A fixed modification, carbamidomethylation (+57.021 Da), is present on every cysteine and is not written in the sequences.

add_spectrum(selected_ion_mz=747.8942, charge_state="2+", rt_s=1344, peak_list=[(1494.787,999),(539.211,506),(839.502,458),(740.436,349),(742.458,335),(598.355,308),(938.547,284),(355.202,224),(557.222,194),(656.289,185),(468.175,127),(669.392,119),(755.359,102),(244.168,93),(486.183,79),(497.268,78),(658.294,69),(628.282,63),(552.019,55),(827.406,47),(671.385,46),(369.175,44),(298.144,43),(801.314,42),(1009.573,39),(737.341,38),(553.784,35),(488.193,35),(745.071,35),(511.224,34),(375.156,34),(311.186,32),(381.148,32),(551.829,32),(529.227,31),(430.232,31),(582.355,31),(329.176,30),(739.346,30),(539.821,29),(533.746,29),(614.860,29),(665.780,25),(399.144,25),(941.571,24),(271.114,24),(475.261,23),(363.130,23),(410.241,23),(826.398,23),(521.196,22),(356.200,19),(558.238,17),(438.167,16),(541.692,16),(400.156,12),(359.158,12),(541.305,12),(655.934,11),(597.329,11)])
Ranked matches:
#1 [Gln->pyro-Glu]-QSAESAVVAAPEKPK 99%
Formula: C65H107N17O23
Calculated monoisotopic mass: 1493.7726 Da
Mass error: +0.9 ppm
Taxon: Flavobacterium johnsoniae
Observed mass: 1493.774 Da
Order not shown by the fragments: Q1-E4, P11-K13, P14-K15
Peak labels: 1494.787: precursor; 539.211: b6-H2O; 839.502: y8; 740.436: y7; 598.355: y5; 557.222: b6; 656.289: b7; 468.175: b5-H2O; 669.392: y6; 755.359: b8; 244.168: y2; 486.183: b5; 369.175: internal AAPE; 737.341: b8-H2O; 381.148: b4-H2O; 529.227: a6; 539.821: y11-H2O^2+; 399.144: b4; 826.398: b9; 359.158: internal AESA

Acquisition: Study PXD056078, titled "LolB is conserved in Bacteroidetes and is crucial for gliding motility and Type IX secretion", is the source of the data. Species: Flavobacterium johnsoniae. The proteins underwent trypsin digestion. The experiment used timsTOF Pro as its mass spectrometer.